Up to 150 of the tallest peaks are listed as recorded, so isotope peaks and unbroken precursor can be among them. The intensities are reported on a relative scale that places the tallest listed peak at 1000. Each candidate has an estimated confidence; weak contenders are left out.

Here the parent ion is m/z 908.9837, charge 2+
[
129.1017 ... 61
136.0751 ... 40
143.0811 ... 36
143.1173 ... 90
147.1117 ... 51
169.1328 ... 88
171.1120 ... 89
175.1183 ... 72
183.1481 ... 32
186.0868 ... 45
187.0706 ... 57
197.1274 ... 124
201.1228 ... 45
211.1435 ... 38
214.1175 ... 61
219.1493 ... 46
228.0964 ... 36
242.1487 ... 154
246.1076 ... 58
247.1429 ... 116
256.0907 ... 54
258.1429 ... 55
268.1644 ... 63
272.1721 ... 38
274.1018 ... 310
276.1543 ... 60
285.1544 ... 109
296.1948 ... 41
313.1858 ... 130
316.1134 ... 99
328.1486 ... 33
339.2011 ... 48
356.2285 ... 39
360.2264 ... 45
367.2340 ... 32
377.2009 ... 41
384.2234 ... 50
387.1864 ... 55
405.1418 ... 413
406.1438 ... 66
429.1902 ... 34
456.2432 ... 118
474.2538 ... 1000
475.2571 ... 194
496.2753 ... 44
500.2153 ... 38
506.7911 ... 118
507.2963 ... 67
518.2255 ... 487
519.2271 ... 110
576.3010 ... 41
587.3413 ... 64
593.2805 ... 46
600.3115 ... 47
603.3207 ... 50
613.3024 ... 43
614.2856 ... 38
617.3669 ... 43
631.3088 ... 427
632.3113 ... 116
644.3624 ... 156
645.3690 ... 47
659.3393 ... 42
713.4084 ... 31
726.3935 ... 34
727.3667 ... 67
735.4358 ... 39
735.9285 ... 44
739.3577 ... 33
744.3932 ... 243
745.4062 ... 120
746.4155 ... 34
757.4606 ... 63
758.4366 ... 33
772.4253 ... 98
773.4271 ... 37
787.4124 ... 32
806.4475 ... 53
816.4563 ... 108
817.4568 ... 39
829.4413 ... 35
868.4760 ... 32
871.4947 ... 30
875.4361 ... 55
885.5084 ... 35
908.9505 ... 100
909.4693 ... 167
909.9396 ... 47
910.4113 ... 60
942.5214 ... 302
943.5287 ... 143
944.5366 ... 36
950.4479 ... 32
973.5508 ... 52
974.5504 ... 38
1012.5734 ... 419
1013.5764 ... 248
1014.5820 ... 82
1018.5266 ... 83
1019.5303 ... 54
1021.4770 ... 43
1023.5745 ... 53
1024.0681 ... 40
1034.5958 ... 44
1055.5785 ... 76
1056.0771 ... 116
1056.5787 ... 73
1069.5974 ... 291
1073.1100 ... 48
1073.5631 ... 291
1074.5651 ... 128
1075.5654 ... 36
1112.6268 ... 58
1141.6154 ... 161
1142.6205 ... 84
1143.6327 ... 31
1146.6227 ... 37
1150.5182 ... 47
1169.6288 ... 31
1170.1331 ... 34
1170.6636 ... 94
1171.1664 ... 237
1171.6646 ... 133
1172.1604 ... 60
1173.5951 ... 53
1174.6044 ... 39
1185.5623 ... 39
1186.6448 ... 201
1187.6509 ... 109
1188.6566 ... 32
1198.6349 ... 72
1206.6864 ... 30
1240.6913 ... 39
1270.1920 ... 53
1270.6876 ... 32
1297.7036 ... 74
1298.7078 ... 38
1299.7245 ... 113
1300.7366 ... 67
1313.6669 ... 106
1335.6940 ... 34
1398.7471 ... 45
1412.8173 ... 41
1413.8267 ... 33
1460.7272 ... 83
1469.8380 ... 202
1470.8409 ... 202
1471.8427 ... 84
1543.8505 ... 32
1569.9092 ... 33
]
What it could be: {"[Carbamidomethyl]-SEMLLLMGQLGIPTEK": "65%", "SE[Carbamidomethyl]MLLLMGQLGIPTEK": "10%"}
The peaks do not settle the modification site.
Observed mass: 1815.953 Da
Matched peaks (best match): 129.1017: y1-H2O; 143.1173: internal LG-CO; 147.1117: y1; 171.1120: internal LG; 183.1481: internal IP-CO; 186.0868: internal GQ; 211.1435: internal IP; 242.1487: internal QL; 246.1076: a2; 256.0907: b2-H2O; 258.1429: y2-H2O; 268.1644: internal GIP; 274.1018: b2; 276.1543: y2; 328.1486: internal PTE; 377.2009: y3; 405.1418: b3; 406.1438: b3 M+1; 456.2432: y4-H2O; 474.2538: y4; 475.2571: y4 M+1; 500.2153: b4-H2O; 518.2255: b4; 519.2271: b4 M+1; 587.3413: y5; 613.3024: b5-H2O; 631.3088: b5; 632.3113: b5 M+1; 644.3624: y6; 645.3690: y6 M+1; 744.3932: b6; 772.4253: y14++; 868.4760: y8-NH3; 875.4361: b7; 885.5084: y8; 942.5214: y9; 943.5287: y9 M+1; 944.5366: y9 M+2; 1073.5631: y10; 1074.5651: y10 M+1; 1075.5654: y10 M+2; 1169.6288: y11-NH3; 1173.5951: b10; 1174.6044: b10 M+1; 1186.6448: y11; 1187.6509: y11 M+1; 1188.6566: y11 M+2; 1299.7245: y12; 1300.7366: y12 M+1; 1412.8173: y13; 1413.8267: y13 M+1; 1543.8505: y14

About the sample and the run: Conditions of this sample: organism: Synechococcus; treatment: cyanophage infection. Protein cleavage by trypsin. Which instrument and fragmentation? Q Exactive and HCD.